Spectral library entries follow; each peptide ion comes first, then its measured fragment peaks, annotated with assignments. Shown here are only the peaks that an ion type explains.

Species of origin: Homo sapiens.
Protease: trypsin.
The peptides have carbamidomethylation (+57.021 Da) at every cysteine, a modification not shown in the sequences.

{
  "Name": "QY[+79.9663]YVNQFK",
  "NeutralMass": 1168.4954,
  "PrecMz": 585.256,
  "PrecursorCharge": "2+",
  "peaks": [[518.131, 1.00, "b3-NH3"], [798.416, 0.84, "y6"], [355.069, 0.76, "b2-NH3"], [536.278, 0.66, "y4"], [635.352, 0.50, "y5"], [730.260, 0.33, "b5-H2O"], [616.214, 0.27, "b4-H2O"], [519.258, 0.26, "y4-NH3"], [617.202, 0.24, "b4-NH3"], [618.328, 0.21, "y5-NH3"], [858.325, 0.21, "b6-H2O"], [372.098, 0.19, "b2"], [294.180, 0.13, "y2"], [404.228, 0.13, "y3-H2O"], [344.106, 0.13, "a2"], [731.247, 0.12, "b5-NH3"], [517.147, 0.11, "b3-H2O"], [859.306, 0.10, "b6-NH3"], [535.157, 0.09, "b3"], [1041.438, 0.09, "y7"], [422.240, 0.08, "y3"], [748.260, 0.07, "b5"], [1006.362, 0.07, "b7-NH3"]]
}
Estimated confidence: almost certain, 99%